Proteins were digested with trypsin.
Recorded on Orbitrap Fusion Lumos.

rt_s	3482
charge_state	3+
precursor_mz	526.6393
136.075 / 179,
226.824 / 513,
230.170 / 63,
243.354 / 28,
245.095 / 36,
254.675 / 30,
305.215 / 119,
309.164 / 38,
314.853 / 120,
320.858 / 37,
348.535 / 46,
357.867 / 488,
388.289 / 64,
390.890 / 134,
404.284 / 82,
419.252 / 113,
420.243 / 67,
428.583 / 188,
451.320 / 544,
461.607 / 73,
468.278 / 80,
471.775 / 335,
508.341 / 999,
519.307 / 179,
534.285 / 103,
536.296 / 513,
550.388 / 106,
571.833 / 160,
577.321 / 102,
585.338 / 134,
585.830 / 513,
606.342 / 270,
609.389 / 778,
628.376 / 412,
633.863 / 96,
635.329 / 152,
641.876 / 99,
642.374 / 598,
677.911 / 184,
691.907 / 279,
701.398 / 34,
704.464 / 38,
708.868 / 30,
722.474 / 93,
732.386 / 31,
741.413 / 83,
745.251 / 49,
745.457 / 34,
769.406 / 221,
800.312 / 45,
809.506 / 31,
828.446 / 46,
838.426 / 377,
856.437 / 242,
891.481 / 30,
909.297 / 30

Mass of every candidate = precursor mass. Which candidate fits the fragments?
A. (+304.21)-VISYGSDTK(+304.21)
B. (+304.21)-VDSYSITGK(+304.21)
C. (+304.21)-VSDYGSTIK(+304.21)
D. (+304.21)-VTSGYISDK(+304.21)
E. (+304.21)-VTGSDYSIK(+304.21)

B, that is, (+304.21)-VDSYSITGK(+304.21). b and y ions matched: 2 for A, 11 for B, 5 for C, 2 for D and 2 for E.

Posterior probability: 0.99
Peaks accounted for: Imm-Y (136.08); y2(2+) (254.68); cleaved tag (305.22); b1 (404.28); y1 (451.32); y2 (508.34); b2 (519.31); b3 (606.34); y3 (609.39); y4-18 (704.46); y4 (722.47); a4 (741.41); b4 (769.41); y5 (809.51); a5 (828.45); b5-18 (838.43); b5 (856.44)